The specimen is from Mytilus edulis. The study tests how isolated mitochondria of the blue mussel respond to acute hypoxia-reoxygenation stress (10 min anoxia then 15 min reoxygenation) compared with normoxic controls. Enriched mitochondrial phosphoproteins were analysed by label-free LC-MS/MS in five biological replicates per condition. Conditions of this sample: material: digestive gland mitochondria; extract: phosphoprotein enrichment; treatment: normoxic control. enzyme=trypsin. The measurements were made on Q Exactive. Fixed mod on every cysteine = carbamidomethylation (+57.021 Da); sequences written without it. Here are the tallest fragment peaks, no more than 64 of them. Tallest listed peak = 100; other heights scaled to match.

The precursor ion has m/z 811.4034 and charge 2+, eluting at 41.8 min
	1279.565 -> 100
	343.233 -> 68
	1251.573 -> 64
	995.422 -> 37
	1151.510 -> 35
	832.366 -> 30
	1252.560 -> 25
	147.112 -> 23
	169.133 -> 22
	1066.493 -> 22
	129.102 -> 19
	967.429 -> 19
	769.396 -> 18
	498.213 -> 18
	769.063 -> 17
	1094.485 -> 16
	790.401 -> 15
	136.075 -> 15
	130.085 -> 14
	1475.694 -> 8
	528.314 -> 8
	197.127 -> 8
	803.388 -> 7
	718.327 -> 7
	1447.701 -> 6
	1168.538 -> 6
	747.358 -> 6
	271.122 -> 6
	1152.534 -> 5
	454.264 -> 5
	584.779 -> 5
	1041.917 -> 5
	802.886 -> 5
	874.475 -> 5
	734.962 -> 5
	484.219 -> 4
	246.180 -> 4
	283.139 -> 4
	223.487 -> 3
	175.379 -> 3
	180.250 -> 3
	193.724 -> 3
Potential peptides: {"MRETAENYVGQPVK": "99%"}
Modified residues: none; Formula: C69H112N20O23S; Calculated mass: 1620.7930 Da; Bonds covered: 8 of 13; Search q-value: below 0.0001; Source protein: DnaK (MEDL_37204, A0A8S3T4L3); Taxon: Mytilus edulis; Neutral mass: 1620.792 Da
Annotated peaks:
- 129.10: y1-18
- 130.09: y1-17
- 136.08: imm Y
- 147.11: y1
- 169.13: PV-28 internal
- 197.13: PV internal
- 246.18: y2
- 271.12: b2-17
- 283.14: GQP internal
- 343.23: y3
- 454.26: y4-17
- 498.21: b8^2+
- 528.31: y5
- 718.33: b6
- 802.89: prec-17^2+
- 803.39: prec-17^2+ iso1
- 832.37: b7
- 967.43: a8
- 995.42: b8
- 1066.49: a9
- 1094.49: b9
- 1151.51: b10
- 1251.57: a11
- 1279.57: b11
- 1447.70: a13
- 1475.69: b13